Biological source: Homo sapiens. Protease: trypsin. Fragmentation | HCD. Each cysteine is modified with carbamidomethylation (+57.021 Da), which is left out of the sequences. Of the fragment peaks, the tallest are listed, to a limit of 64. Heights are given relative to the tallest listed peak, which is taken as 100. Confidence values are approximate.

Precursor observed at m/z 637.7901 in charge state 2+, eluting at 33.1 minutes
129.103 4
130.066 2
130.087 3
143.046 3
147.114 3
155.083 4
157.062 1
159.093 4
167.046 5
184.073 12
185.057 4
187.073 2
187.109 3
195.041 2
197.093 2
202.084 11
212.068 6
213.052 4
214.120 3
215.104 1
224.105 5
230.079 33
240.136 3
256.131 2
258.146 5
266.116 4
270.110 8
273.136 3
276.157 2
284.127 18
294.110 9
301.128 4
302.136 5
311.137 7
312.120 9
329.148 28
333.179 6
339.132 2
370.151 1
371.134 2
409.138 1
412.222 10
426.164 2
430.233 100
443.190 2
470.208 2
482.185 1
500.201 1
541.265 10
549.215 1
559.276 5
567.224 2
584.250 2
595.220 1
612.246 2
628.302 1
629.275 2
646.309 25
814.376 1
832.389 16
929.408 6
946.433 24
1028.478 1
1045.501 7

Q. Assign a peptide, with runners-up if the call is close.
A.
  NDVNWSQ[Deamidated]PGEK | 0.99

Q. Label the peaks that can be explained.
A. y1-H2O (129.103); y1-NH3 (130.087); y1 (147.114); int PG (155.083); imm W (159.093); int GE (187.073); int DV-CO (187.109); a2 (202.084); b2-H2O (212.068); b2-NH3 (213.052); int VN (214.120); int DV (215.104); b2 (230.079); y2-H2O (258.146); y2 (276.157); int Q[Deamidated]PG (284.127); b3-H2O (311.137); b3-NH3 (312.120); b3 (329.148); y3 (333.179); y4-H2O (412.222); b4-NH3 (426.164); y4 (430.233); b4 (443.190); y5-H2O (541.265); y5 (559.276); b5-NH3 (612.246); y6-H2O (628.302); b5 (629.275); y6 (646.309); y7-H2O (814.376); y7 (832.389); y8-NH3 (929.408); y8 (946.433); y9-NH3 (1028.478); y9 (1045.501)

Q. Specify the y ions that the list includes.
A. y1, y2, y3, y4, y5, y6, y7, y8 and y9.

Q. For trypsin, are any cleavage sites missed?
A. Zero.

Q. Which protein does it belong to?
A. Phosphatidylinositol-binding clathrin assembly protein (PICALM, Q13492), residues 560 to 570.

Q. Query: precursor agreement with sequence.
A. Error +6.4 ppm vs. calculated m/z 637.7860.